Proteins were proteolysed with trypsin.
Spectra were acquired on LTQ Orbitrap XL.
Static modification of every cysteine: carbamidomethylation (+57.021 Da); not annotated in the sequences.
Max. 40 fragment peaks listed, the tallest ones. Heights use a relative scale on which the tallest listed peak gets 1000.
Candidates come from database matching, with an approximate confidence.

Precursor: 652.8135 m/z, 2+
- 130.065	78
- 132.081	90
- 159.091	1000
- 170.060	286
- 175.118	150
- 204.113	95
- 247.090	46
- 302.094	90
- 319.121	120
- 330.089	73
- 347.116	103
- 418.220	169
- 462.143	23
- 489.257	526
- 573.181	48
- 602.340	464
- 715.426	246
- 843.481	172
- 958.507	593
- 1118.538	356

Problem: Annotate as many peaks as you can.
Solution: 159.091 immonium W; 175.118 y1; 319.121 a2; 347.116 b2; 418.220 y3; 462.143 b3; 489.257 y4; 573.181 b4-17; 602.340 y5; 715.426 y6; 843.481 y7; 958.507 y8; 1118.538 y9

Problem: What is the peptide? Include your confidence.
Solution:
1. WCDQLIAGWR (confidence 99%)